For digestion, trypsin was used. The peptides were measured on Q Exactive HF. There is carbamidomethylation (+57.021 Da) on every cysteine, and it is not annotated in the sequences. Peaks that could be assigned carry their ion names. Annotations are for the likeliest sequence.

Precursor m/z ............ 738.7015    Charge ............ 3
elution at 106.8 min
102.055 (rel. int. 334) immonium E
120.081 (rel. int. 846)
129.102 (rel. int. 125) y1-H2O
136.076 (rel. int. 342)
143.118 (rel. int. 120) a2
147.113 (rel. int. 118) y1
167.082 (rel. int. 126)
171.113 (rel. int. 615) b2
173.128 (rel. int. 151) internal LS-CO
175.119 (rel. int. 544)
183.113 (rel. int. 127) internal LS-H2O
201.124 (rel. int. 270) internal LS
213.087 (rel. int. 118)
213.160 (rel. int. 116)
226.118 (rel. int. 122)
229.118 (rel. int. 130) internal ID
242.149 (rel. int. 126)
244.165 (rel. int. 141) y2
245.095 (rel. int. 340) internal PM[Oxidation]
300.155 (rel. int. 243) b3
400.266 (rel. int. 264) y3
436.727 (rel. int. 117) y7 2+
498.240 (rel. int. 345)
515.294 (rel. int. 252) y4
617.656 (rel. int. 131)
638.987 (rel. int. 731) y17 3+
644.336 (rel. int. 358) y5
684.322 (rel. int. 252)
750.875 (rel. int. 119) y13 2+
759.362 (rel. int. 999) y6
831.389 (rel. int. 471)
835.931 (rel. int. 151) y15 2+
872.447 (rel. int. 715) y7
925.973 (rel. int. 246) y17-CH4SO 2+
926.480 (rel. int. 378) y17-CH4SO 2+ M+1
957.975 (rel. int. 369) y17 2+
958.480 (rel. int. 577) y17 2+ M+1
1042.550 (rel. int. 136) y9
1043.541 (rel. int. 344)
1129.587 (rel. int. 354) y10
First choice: LGEPM[Oxidation]GLEELSGLIDEDRPK
Posterior probability: 99%
Mods: oxidation on M5
Precursor mass error: -2.7 ppm
Cleavages seen: 13 of 19
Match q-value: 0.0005
Residues whose order the peaks leave open: L1-G2, P4-M5, G6-L7, E8-L10, G12-L13